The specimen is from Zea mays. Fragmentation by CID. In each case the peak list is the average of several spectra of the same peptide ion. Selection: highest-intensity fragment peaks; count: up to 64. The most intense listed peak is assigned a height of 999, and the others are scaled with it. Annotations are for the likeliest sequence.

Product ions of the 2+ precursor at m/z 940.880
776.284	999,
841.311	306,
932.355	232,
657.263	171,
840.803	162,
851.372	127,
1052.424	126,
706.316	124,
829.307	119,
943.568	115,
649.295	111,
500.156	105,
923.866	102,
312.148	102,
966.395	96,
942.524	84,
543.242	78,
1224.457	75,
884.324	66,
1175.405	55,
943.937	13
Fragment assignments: 776.284 y16 2+ | 841.311 y17 2+ isotope | 932.355 p-NH3 2+ | 657.263 b6 | 840.803 y17 2+ | 1052.424 y11 | 706.316 y7 | 829.307 b8 | 649.295 y6 | 500.156 internal-PDDGD | 312.148 b3-H2O | 1224.457 y13 | 884.324 y18 2+ | 1175.405 b12
Top hit: LSEPDDGDSDGSGSGSGWR (very likely)
Molecular formula: C74H109N23O35; Calculated monoisotopic mass: 1879.7456 Da; Bonds covered: 7 of 18; Residues whose order the peaks leave open: P4-D6, G7-D8, S9-S12, S14-R19